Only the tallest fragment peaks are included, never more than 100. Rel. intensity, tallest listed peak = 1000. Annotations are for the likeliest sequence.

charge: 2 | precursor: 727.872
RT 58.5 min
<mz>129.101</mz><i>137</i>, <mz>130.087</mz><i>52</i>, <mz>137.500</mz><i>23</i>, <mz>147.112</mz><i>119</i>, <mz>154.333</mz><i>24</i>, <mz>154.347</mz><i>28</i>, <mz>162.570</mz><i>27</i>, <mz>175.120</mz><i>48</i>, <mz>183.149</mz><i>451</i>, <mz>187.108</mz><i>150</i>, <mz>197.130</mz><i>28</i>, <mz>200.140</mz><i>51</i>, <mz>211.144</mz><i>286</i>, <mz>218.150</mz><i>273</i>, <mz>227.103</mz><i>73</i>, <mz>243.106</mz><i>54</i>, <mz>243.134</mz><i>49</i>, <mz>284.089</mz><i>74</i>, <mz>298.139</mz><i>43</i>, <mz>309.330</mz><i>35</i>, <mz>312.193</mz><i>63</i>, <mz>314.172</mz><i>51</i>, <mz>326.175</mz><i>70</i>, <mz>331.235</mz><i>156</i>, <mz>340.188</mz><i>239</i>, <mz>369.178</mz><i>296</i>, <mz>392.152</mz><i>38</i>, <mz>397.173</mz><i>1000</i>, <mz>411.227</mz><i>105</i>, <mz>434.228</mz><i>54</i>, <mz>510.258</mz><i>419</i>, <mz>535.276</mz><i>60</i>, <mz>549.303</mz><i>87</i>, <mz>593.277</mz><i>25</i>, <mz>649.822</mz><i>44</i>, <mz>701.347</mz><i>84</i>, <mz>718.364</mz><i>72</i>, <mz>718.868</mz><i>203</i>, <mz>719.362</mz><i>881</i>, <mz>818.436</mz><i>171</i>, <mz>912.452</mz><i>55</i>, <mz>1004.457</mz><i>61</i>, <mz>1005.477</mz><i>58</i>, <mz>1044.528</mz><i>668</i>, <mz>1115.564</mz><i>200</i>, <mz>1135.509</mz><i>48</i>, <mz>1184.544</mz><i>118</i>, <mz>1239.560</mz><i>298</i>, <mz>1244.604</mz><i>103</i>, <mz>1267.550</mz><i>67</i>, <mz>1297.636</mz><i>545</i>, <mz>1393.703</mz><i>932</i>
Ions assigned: {"130.087": "y1-NH3", "147.112": "y1", "183.149": "a2", "197.130": "internal VP", "211.144": "b2", "227.103": "internal PE", "243.134": "internal LE", "298.139": "internal EAP", "312.193": "a3", "314.172": "internal LEA", "326.175": "internal PEV", "340.188": "b3", "411.227": "b4", "434.228": "y4", "510.258": "internal PEVPS", "535.276": "y5", "701.347": "y7-H2O", "718.868": "parent-H2O++", "719.362": "y7", "818.436": "y8", "1044.528": "y10", "1115.564": "y11", "1244.604": "y12"}
Best candidate: PLEAPEVPSTTGEK 99%
Formula: C63H103N15O24
Calculated mass: 1453.7300 Da
Intensity explained: 48%
Bond coverage: 8 of 13
Source protein: Uncharacterized protein (g.10036, A0A1B6GUL6)
Location: 220-233
Residues the ladder does not order: P1-L2, P5-E6, P8-S9, T11-E13

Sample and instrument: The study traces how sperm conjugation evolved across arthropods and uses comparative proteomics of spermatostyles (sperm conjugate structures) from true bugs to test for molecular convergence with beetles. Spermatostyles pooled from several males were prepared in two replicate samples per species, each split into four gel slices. The proteins underwent trypsin digestion. Acquired on Orbitrap Fusion Lumos.